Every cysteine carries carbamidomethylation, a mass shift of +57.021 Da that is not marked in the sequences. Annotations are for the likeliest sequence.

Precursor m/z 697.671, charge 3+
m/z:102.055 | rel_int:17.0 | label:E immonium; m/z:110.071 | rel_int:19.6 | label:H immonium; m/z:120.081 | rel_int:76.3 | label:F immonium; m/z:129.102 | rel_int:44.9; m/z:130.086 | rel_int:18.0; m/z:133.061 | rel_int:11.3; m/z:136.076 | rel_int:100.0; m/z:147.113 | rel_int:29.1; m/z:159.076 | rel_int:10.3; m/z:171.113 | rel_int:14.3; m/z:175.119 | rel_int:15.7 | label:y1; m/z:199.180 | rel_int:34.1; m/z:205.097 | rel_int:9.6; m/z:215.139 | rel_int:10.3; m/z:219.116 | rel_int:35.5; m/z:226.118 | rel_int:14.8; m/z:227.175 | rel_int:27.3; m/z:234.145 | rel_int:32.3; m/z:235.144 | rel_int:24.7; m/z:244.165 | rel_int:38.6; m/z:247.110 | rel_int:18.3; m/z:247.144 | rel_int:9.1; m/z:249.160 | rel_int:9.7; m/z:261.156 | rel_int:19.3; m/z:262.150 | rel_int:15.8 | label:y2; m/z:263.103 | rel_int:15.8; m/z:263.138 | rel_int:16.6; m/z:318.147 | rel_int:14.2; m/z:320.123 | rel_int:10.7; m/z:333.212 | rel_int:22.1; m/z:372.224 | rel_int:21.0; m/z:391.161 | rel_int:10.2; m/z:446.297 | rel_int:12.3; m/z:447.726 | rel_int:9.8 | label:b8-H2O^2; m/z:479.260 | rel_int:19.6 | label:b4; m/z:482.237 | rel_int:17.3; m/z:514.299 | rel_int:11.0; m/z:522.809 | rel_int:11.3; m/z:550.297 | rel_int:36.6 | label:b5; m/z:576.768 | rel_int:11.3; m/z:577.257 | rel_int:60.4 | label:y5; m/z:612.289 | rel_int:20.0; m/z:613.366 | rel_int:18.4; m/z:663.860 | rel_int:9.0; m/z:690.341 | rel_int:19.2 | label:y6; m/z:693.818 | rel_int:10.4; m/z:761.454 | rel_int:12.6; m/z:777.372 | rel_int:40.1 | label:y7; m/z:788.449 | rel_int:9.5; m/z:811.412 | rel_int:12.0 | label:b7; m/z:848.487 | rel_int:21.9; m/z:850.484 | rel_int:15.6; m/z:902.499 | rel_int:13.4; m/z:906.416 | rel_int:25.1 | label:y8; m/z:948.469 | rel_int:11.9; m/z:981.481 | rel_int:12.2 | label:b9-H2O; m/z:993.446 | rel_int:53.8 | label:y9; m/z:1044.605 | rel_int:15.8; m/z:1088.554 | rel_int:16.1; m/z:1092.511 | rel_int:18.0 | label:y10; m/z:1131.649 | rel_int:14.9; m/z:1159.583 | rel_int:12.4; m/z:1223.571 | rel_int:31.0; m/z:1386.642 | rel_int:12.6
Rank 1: HDLIAFNTSVSESLGEESR
Confidence: almost certain, 99%
Formula: C88H139N25O34; Monoisotopic mass: 2089.9916 Da; Intensity explained: 33%; Bond coverage: 11 of 18; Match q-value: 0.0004

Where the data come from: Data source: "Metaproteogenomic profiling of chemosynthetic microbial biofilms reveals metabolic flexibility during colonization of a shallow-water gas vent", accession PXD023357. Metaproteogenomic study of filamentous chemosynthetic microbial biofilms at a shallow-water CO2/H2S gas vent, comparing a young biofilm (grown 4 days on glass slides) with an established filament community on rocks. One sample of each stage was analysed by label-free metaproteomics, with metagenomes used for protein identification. The sample: organism: microbial mat metagenome (Epsilon- and Gammaproteobacteria); material: filamentous microbial biofilm; setting: shallow-water marine gas vent, about 3 m depth; extract: total protein, Laemmli buffer and urea, in-gel trypsin digest; method: label-free nanoLC-MS/MS, C18, Q Exactive HF, data-dependent acquisition. The protease here was trypsin.